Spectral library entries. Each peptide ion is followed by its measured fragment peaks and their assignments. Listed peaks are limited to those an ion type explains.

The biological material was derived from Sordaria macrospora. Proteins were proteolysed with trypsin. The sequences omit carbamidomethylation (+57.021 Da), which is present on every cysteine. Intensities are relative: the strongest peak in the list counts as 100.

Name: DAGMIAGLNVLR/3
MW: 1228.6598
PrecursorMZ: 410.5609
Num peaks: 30
87.056 8 imm N
104.053 10 imm M
143.118 11 GL-CO internal
157.134 4 IA-CO internal
159.076 36 a2
161.075 5 GM-CO internal
171.113 4 GL internal
175.119 26 y1
185.128 4 IA internal
187.071 17 b2
189.069 8 GM internal
214.119 5 NV internal
244.092 42 b3
260.107 8 AGM internal
271.175 9 y2-NH3
288.203 30 y2
302.154 6 GMI internal
347.139 5 a4
375.133 25 b4
387.272 30 y3
484.287 18 y4-NH3
488.219 8 b5
501.314 100 y4
614.400 11 y5
616.275 5 b7
654.395 12 y6-NH3
671.420 52 y6
725.435 6 y7-NH3
742.458 38 y7
855.544 7 y8
Assignment confidence: confident